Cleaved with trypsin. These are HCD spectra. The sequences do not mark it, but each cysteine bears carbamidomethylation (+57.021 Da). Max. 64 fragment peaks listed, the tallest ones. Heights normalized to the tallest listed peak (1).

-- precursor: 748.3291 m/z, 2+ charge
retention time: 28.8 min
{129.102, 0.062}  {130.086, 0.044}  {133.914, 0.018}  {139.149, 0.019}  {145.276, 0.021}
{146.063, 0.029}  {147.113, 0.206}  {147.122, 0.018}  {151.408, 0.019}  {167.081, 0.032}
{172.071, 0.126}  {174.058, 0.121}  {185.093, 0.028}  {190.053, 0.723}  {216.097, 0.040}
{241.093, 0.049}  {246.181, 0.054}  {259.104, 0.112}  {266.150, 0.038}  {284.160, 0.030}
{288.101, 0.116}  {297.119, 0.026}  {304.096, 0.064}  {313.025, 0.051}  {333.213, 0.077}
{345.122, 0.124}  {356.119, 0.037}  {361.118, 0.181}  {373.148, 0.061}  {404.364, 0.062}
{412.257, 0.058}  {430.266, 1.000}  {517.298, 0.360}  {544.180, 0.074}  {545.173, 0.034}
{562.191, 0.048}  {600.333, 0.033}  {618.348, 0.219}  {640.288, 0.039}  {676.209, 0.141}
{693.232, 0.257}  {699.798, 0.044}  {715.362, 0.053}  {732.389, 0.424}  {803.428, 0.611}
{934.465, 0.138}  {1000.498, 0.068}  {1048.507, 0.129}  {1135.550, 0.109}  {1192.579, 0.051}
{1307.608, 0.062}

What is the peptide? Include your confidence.
[+42.0106]-M[+15.9949]NGSNMANTSPSVK
Reliability: high

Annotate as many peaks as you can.
147.113 y1, 246.181 y2, 333.213 y3, 430.266 y4, 517.298 y5, 618.348 y6, 732.389 y7, 803.428 y8, 934.465 y9, 1048.507 y10, 1135.550 y11, 190.053 b1, 304.096 b2, 361.118 b3, 562.191 b5, 693.232 b6, 129.102 y1-H2O, 130.086 y1-NH3, 412.257 y4-H2O, 600.333 y6-H2O, 715.362 y7-NH3, 297.119 b3-CH4SO, 544.180 b5-H2O, 676.209 b6-NH3, 167.081 internal-SP-H2O, 172.071 internal-NG, 185.093 internal-SP, 216.097 internal-NT, 241.093 internal-NGS-H2O, 259.104 internal-NGS, 266.150 internal-PSV-H2O, 284.160 internal-PSV, 373.148 internal-NGSN

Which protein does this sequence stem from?
Polyadenylate-binding protein-interacting protein 2B (PAIP2B, Q9ULR5), residues 1 to 14.

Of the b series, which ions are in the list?
b1, b2, b3, b5 and b6.